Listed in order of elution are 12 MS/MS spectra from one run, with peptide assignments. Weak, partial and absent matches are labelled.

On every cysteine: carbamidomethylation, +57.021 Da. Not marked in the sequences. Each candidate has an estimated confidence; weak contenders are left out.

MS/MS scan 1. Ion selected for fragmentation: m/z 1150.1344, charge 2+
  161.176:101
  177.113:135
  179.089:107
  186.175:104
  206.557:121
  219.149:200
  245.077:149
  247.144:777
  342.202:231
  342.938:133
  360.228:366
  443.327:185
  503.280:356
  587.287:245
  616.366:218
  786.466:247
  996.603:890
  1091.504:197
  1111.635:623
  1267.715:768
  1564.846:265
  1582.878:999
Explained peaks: 503.280 is y4, 616.366 is y5 +I, 786.466 is y7 +AV, 996.603 is y9 +PI, 1111.635 is y10 +D, 1267.715 is y12 +GV, 1582.878 is y15 +PFA, 247.144 is b2 +FV, 360.228 is b3 +L, 1564.846 is y15-H2O, 219.149 is a2, 245.077 is int DE, 342.202 is int LLD
Ranked matches:
  FVLLDEPFAGVDPIAVIDIQK (strong)
Chemical formula: C109H171N23O31 | Bond coverage: 9 of 20 | Residues the ladder does not order: F1-V2, L4-E6, P7-A9, G10-V11, P13-I14, A15-V16, D18-K21

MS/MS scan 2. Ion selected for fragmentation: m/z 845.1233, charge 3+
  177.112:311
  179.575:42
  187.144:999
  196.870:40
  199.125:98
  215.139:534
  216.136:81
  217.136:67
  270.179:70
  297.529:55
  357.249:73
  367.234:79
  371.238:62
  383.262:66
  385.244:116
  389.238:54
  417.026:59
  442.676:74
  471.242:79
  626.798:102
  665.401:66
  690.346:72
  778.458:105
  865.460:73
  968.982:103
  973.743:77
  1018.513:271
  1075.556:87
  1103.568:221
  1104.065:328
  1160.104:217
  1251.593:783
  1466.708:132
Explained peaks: 389.238 is y3 +LEK, 1251.593 is y10, 690.346 is y11++ +K, 1466.708 is y12 +S, 1103.568 is y19++, 1160.104 is y20++ +L, 215.139 is b2 +TL, 385.244 is b4 +LG, 367.234 is b4-H2O, 187.144 is a2, 357.249 is a4, 216.136 is int SK, 270.179 is int LGV, 383.262 is int LLGV, 471.242 is int VLEE, 1104.065 is y19++ M+1
Ranked matches:
  TLLGVVLEEISKPSFECLELEK (strong)
Chemical formula: C114H189N25O37S | Bond coverage: 7 of 21 | Residues the ladder does not order: T1-L2, V5-I10, P13-E19, L20-K22

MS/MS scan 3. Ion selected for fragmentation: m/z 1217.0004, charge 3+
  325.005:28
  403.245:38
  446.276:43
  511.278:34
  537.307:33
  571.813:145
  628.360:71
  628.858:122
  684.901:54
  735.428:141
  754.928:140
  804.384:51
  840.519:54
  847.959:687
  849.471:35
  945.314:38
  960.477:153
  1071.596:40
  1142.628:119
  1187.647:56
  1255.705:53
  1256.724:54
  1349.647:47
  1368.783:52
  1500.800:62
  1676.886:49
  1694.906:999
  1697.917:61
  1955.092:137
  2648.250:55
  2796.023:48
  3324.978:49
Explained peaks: 446.276 is y4, 804.384 is y7 +END, 960.477 is y9 +GV, 1500.800 is y15, 1694.906 is y17 +PP, 847.959 is y17++, 1071.596 is b10, 1142.628 is b11 +A, 571.813 is b11++, 1255.705 is b12 +L, 628.360 is b12++, 1368.783 is b13 +I, 684.901 is b13++, 735.428 is b14++ +T, 1955.092 is b19, 1676.886 is y17-H2O, 511.278 is b5-H2O, 754.928 is b15-H2O++
Ranked matches:
  SIQSLKPSMVALITGLSEVPPAGSVLIGVENDSIAR (strong)
Chemical formula: C160H274N42O52S | Bond coverage: 10 of 35 | Residues the ladder does not order: S1-V10, G15-V19, A22-I27, G28-V29, E30-D32, S33-R36

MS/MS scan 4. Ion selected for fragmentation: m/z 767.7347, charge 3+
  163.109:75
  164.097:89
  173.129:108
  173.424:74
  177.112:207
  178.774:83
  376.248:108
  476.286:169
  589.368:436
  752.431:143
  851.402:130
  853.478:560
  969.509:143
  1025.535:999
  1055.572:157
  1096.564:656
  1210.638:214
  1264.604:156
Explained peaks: 476.286 is y4, 589.368 is y5 +I, 752.431 is y6 +Y, 853.478 is y7 +T, 1025.535 is y9 +GD, 1096.564 is y10 +A, 851.402 is b9, 173.129 is a2
Ranked matches:
  SLNAGFFGGIQLAGDTYISTLR (strong)
Chemical formula: C104H161N27O32 | Bond coverage: 7 of 21 | Residues the ladder does not order: S1-G9, I10-L12, G14-D15, S19-R22

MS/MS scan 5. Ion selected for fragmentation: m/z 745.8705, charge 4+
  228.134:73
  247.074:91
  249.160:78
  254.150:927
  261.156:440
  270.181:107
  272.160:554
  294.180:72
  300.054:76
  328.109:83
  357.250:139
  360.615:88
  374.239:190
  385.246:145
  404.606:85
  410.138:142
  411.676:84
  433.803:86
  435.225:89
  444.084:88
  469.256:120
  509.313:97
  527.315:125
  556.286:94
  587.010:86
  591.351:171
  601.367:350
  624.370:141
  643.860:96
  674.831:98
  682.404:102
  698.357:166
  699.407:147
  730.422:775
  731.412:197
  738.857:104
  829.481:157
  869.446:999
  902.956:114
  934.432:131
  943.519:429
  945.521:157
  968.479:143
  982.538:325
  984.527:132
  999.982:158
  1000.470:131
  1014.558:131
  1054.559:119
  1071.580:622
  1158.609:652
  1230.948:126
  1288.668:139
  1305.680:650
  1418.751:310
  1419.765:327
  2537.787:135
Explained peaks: 294.180 is y2 +FK, 591.351 is y5 +PSI, 674.831 is y12++, 738.857 is y13++ +Q, 934.432 is y16++ +DYL, 999.982 is y17++ +M, 869.446 is b8, 435.225 is b8++, 982.538 is b9 +I
Ranked matches:
  ELRDALNGIMDYLQESVGTHM[+15.9949]PSIFK (strong)
Chemical formula: C130H206N34O42S2 | Bond coverage: 7 of 25 | Residues the ladder does not order: E1-G8, D11-L13, E15-M21, P22-I24, F25-K26

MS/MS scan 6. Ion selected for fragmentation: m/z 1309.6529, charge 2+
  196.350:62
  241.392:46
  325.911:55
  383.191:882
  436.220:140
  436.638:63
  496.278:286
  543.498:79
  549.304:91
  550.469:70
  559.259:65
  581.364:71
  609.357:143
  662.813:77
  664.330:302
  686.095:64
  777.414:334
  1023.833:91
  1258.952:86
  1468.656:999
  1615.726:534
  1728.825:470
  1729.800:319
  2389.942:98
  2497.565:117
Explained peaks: 1468.656 is y12, 1615.726 is y13 +F, 1728.825 is y14 +I, 436.220 is b5, 549.304 is b6 +L, 664.330 is b7 +D, 777.414 is b8 +L, 383.191 is int PGLD, 496.278 is int PGLDL
Ranked matches:
  [-17.0265]-QGLPGLDLIIFPEYSTHGIMYDR (strong)
Chemical formula: C121H180N28O35S | Bond coverage: 7 of 22 | Residues the ladder does not order: Q1-G5, P12-R23

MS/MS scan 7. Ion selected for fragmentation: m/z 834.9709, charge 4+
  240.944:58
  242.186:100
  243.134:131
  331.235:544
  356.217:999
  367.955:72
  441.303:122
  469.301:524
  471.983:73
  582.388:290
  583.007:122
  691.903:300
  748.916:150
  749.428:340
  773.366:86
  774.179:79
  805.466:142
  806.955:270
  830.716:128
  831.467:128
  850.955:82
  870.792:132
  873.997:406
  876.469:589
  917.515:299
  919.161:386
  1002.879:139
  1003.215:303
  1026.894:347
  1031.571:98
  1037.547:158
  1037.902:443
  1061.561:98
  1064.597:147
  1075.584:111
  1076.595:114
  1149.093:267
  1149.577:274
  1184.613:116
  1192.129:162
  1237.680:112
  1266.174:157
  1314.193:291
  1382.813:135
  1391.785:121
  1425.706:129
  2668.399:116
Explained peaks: 331.235 is y3 +ALK, 1382.813 is y12, 691.903 is y12++, 748.916 is y13++ +N, 805.466 is y14++ +L, 873.997 is y15++ +H, 583.007 is y15+++, 917.515 is y16++ +S, 1031.571 is y18++ +DL, 1192.129 is y21++ +SFS, 1314.193 is y23++ +PF, 876.469 is y23+++, 919.161 is y24+++ +K, 1037.547 is y27+++ +ELL, 356.217 is b3 +LLE, 469.301 is b4 +L, 582.388 is b5 +L, 1002.879 is b26+++, 242.186 is y2-H2O, 830.716 is parent-NH3++++, 243.134 is int LE, 1003.215 is b26+++ M+1
Ranked matches:
  LLELLKPFSFSDLSHLNPTQLDRLLDALK (strong)
Chemical formula: C154H250N38O44 | Bond coverage: 13 of 28 | Residues the ladder does not order: P7-F8, S9-S11, D12-L13, P18-D26, A27-K29

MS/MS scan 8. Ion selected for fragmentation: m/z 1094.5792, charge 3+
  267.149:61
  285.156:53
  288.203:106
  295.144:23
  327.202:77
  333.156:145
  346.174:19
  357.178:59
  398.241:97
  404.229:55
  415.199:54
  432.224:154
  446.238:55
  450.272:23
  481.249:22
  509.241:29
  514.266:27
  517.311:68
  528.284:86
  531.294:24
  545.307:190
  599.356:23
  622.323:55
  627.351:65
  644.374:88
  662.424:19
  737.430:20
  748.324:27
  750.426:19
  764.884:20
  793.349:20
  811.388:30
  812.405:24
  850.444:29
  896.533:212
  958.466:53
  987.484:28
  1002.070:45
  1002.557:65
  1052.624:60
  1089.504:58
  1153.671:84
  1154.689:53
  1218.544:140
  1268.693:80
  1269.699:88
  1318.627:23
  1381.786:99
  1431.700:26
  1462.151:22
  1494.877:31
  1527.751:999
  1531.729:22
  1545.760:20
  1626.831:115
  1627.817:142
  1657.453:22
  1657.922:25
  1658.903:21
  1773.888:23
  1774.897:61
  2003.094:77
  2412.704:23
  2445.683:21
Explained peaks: 450.272 is y4, 662.424 is y6 +LV, 896.533 is y8 +PH, 1052.624 is y10 +GV, 1153.671 is y11 +T, 1268.693 is y12 +D, 1381.786 is y13 +I, 1494.877 is y14 +L, 1657.922 is y15 +Y, 2003.094 is y18 +PTF, 295.144 is b2 +FF, 793.349 is b7-NH3, 267.149 is a2, 1269.699 is y12 M+1
Ranked matches:
  FFTNNSVLENIPTFYLIDTGVPHLVGFVK (strong)
Chemical formula: C157H233N35O42 | Bond coverage: 11 of 28 | Residues the ladder does not order: T3-I11, P12-F14, G20-V21, P22-H23, L24-V25, G26-K29

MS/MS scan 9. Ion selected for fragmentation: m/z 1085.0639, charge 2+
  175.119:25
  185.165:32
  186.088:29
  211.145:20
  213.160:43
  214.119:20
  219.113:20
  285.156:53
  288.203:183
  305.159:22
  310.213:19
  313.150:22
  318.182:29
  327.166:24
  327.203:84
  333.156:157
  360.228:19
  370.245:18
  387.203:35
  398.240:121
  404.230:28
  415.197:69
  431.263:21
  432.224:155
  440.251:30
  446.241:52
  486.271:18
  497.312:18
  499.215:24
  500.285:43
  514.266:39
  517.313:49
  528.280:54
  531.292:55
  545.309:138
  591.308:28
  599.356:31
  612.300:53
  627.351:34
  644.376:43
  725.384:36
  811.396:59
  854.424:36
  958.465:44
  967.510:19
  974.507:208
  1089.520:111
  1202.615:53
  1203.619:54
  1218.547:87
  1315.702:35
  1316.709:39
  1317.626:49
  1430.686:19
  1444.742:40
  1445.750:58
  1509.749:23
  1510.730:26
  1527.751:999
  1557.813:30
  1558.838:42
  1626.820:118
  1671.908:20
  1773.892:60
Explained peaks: 175.119 is y1 +R, 974.507 is y8, 1089.520 is y9 +D, 1202.615 is y10 +L, 1315.702 is y11 +I, 1444.742 is y12 +E, 1557.813 is y13 +L, 499.215 is b6, 612.300 is b7 +L, 725.384 is b8 +L, 854.424 is b9 +E, 967.510 is b10 +I, 305.159 is y2-NH3, 1203.619 is y10 M+1, 1316.709 is y11 M+1, 1445.750 is y12 M+1
Ranked matches:
  GDPASALLEILDPEQNIAFR (strong)
Chemical formula: C96H153N25O32 | Bond coverage: 8 of 19 | Residues the ladder does not order: G1-A6, P13-F19

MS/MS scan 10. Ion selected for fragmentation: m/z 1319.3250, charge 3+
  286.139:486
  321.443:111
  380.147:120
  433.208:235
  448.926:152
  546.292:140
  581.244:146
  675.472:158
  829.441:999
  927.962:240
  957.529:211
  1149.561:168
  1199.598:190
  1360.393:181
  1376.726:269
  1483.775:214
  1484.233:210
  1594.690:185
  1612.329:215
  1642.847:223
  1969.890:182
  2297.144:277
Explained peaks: 829.441 is y7, 957.529 is y8 +K, 1642.847 is y13, 927.962 is y15++ +PD, 2297.144 is y20, 286.139 is b3 +DAV, 433.208 is b4 +F, 546.292 is b5 +I
Ranked matches:
  DAVFITSAWGLGENVVGGTINPDEFYVFKPTLEQNK (weak)

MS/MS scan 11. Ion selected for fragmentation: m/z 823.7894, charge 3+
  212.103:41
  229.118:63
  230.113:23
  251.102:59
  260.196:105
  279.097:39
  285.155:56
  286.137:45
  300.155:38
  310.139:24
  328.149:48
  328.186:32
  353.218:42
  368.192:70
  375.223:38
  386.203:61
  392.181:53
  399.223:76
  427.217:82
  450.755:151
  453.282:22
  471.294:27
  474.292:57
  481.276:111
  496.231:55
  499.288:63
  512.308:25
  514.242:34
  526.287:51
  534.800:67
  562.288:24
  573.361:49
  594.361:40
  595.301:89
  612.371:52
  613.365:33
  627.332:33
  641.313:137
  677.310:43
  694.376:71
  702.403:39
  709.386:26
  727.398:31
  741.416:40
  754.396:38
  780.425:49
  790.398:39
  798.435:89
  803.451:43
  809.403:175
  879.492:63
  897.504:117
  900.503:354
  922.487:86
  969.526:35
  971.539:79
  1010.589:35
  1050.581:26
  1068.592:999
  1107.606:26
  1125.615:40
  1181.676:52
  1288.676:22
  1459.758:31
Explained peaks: 260.196 is y2 +IK, 375.223 is y3 +D, 474.292 is y4 +V, 573.361 is y5 +V, 702.403 is y6 +E, 803.451 is y7 +T, 900.503 is y8 +P, 450.755 is y8++, 971.539 is y9 +A, 1068.592 is y10 +P, 534.800 is y10++, 1181.676 is y11 +L, 1459.758 is y13 +DY, 285.155 is b3 +GVQ, 386.203 is b4 +T, 499.288 is b5 +L, 612.371 is b6 +L, 727.398 is b7 +D, 798.435 is b8 +A, 897.504 is b9 +V, 1010.589 is b10 +I, 1125.615 is b11 +D, 1288.676 is b12 +Y, 1050.581 is y10-H2O, 526.287 is y10-NH3++, 368.192 is b4-H2O, 481.276 is b5-H2O, 594.361 is b6-H2O, 709.386 is b7-H2O, 780.425 is b8-H2O, 879.492 is b9-H2O, 1107.606 is b11-H2O, 471.294 is a5, 212.103 is int QT-H2O, 229.118 is int LD, 230.113 is int QT, 251.102 is int DY-CO, 279.097 is int DY, 286.137 is int DAV, 300.155 is int LDA, 310.139 is int PTE-H2O, 328.149 is int PTE, 328.186 is int VID, 392.181 is int IDY, 399.223 is int LDAV, 427.217 is int PTEV, 641.313 is int PTEVVD
Ranked matches:
  GVQTLLDAVIDYLPAPTEVVDIK (very strong)
Chemical formula: C113H185N25O36 | Bond coverage: 19 of 22 | Residues the ladder does not order: G1-Q3, I22-K23

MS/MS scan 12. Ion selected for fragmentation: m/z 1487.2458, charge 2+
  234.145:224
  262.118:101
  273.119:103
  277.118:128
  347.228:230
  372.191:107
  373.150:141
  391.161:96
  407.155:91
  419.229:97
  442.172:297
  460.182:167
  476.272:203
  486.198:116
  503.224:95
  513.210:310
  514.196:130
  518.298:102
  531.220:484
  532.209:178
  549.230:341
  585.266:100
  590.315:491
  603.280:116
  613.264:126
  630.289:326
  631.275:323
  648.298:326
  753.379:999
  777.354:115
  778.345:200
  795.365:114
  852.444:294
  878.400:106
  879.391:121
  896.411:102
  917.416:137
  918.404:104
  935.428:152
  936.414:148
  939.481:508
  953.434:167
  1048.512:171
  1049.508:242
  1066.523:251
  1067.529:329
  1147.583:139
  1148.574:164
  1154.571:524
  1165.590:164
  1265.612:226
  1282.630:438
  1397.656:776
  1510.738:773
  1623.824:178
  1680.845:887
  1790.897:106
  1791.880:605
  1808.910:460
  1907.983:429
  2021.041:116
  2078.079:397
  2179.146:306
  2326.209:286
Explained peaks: 234.145 is y2 +SK, 347.228 is y3 +L, 476.272 is y4 +E, 590.315 is y5 +N, 753.379 is y6 +Y, 852.444 is y7 +V, 939.481 is y8 +S, 1067.529 is y9 +Q, 1154.571 is y10 +S, 1282.630 is y11 +Q, 1397.656 is y12 +D, 1510.738 is y13 +I, 1623.824 is y14 +I, 1680.845 is y15 +G, 1808.910 is y16 +Q, 1907.983 is y17 +V, 2021.041 is y18 +L, 2078.079 is y19 +G, 2179.146 is y20 +T, 2326.209 is y21 +F, 277.118 is b2 +EF, 391.161 is b3 +N, 549.230 is b5 +SA, 648.298 is b6 +V, 795.365 is b7 +F, 896.411 is b8 +T, 953.434 is b9 +G, 1066.523 is b10 +L, 1165.590 is b11 +V, 1265.612 is y11-NH3, 1790.897 is y16-H2O, 1791.880 is y16-NH3, 373.150 is b3-H2O, 460.182 is b4-H2O, 531.220 is b5-H2O, 532.209 is b5-NH3, 630.289 is b6-H2O, 631.275 is b6-NH3, 777.354 is b7-H2O, 778.345 is b7-NH3, 878.400 is b8-H2O, 879.391 is b8-NH3, 935.428 is b9-H2O, 936.414 is b9-NH3, 1048.512 is b10-H2O, 1147.583 is b11-H2O, 1148.574 is b11-NH3, 262.118 is int FN, 273.119 is int NSA, 372.191 is int NSAV, 407.155 is int YNE, 419.229 is int AVFT
Ranked matches:
  EFNSAVFTGLVQGIIDQSQSVYNELSK (very strong)
Chemical formula: C132H205N33O45 | Bond coverage: 23 of 26 | Residues the ladder does not order: E1-F2, S4-A5, S26-K27

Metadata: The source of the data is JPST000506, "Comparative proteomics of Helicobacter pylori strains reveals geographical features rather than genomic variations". Experimental condition: organism: Helicobacter pylori. Protein digestion was performed with trypsin.